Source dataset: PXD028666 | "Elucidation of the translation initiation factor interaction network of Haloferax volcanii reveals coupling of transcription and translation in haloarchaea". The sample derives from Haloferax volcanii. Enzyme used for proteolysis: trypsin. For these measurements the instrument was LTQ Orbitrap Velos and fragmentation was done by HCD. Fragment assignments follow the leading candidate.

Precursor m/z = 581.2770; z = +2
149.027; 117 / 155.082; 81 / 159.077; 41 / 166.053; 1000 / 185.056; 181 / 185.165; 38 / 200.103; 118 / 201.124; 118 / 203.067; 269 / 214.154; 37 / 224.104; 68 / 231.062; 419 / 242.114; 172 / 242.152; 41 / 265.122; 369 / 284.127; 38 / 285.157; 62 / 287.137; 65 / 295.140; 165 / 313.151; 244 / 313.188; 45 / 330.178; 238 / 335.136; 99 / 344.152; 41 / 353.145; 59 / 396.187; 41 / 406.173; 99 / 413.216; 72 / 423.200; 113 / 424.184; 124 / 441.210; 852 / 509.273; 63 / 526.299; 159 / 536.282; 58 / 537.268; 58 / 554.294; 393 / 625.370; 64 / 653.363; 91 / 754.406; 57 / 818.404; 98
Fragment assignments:
  166.053 y1+
  441.210 int. PGSAQ
  231.062 b2+
  554.294 int. PGSAQI
  265.122 y2+
  203.067 a2+
  313.151 int. PGSA
  242.114 int. PGS
  201.124 y2-CH4SO+
  818.404 y8+
  224.104 int. PGS-H2O
  287.137 int. SAQ
  754.406 y8-CH4SO+
  313.188 int. AQI
Best match: DDLPGSAQIVM(ox)
Certainty: 70%
Close rivals: anything else (30%)
Observed mass: 1160.539 Da